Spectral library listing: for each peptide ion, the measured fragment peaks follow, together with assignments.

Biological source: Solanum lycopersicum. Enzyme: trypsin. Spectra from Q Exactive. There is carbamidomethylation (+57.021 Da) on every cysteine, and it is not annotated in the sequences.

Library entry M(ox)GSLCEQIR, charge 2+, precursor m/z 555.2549
110.07, 8.82
113.07, 8.64
120.08, 6.31
129.10, 35.04
129.11, 5.85
130.09, 8.28
133.04, 25.25 <immonium C(cam)>
136.08, 11.40
141.07, 13.00 <b2-CH4SO>
147.11, 10.02
158.09, 6.46 <y1-NH3>
175.12, 67.63 <y1>
177.07, 22.33 <a2>
195.08, 5.80
199.11, 7.92
201.12, 6.59 <SL internal>
205.06, 64.31 <b2>
228.10, 10.18 <b3-CH4SO>
288.20, 10.51 <y2>
290.08, 7.21 <CE internal>
292.10, 12.48 <b3>
368.23, 8.75
416.26, 19.61 <y3>
538.33, 6.93
545.30, 40.71 <y4>
546.28, 6.40
546.78, 8.18
705.34, 100.00 <y5>
818.42, 58.98 <y6>
887.44, 8.83 <y7-H2O>
905.45, 33.98 <y7>
962.48, 51.13 <y8>
972.45, 48.69
Match confidence: 99%

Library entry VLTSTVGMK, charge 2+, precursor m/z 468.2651
120.08, 12.46
129.10, 35.35 <y1-H2O>
130.09, 22.28 <y1-NH3>
136.08, 29.88
147.11, 54.44 <y1>
183.15, 22.19
184.07, 19.51
185.06, 11.09
185.16, 98.19 <a2>
187.11, 8.11
201.12, 8.66 <TV internal>
202.08, 21.53
211.14, 20.13
213.16, 24.21 <b2>
215.14, 14.12 <LT internal>
230.08, 41.19
233.16, 8.37
260.20, 9.47
267.10, 10.54
272.12, 10.05
278.15, 7.41 <y2>
312.12, 9.86
335.17, 34.50 <y3>
343.23, 15.19
348.16, 7.07
357.25, 95.31
428.21, 6.93
434.24, 16.35 <y4>
520.31, 14.62
535.29, 12.78 <y5>
593.33, 6.92
607.35, 33.76
622.32, 25.15 <y6>
705.36, 6.89 <y7-H2O>
706.42, 21.61
723.37, 100.00 <y7>
733.35, 14.23
818.45, 9.04 <y8-H2O>
821.44, 8.86
836.45, 22.08 <y8>
Match confidence: 99%

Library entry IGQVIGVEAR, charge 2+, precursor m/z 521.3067
110.07, 34.57
120.08, 23.21
127.09, 8.20
129.10, 37.04 <GV-CO internal>
136.08, 22.75
143.12, 16.26 <a2>
145.10, 17.18
147.11, 17.58
157.10, 21.61 <GV internal>
167.06, 21.19
171.11, 28.30 <b2>
175.12, 30.66 <y1>
185.09, 26.12
186.09, 18.18 <GQ internal>
200.14, 13.59
246.16, 25.12 <y2>
285.16, 13.70 <GQV internal>
297.16, 13.50
299.06, 43.14
299.17, 49.90 <b3>
301.06, 46.83
346.98, 7.98
370.25, 12.66
393.73, 17.50
417.04, 8.40
427.25, 8.30 <y8-H2O++>
489.28, 16.00
490.30, 16.09
531.29, 100.00 <y5>
597.41, 39.01
644.37, 96.83 <y6>
689.40, 13.00
716.41, 16.61
734.47, 13.04
743.44, 50.24 <y7>
753.40, 7.81
786.45, 24.82
813.45, 11.15
870.48, 25.07
928.52, 43.85 <y9>
Match confidence: 99%

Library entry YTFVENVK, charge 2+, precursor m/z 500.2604
110.07, 5.62
119.05, 7.04
120.08, 24.43 <immonium F>
129.10, 9.05 <y1-H2O>
130.09, 4.41 <y1-NH3>
136.08, 100.00 <immonium Y>
141.10, 6.84
143.12, 3.56
147.11, 10.13 <y1>
169.10, 6.05
171.11, 11.36
175.09, 3.73
175.12, 7.09
192.10, 47.31
202.09, 5.60
219.15, 9.39 <FV-CO internal>
221.13, 7.96 <TF-CO internal>
229.12, 3.43 <VE internal>
237.12, 33.67 <a2>
244.09, 7.78 <EN internal>
246.18, 4.61 <y2>
247.11, 5.87 <b2-H2O>
247.14, 8.40 <FV internal>
249.12, 5.40 <TF internal>
265.12, 7.55 <b2>
284.13, 3.14
343.16, 12.01 <VEN internal>
343.20, 4.43 <y3-NH3>
358.18, 6.68
360.22, 14.71 <y3>
406.75, 4.11
471.26, 5.94 <y4-H2O>
489.27, 15.97 <y4>
490.22, 5.34
588.34, 19.73 <y5>
618.30, 8.46
630.31, 4.13
715.34, 9.41
735.40, 29.83 <y6>
836.45, 14.51 <y7>
Match confidence: 99%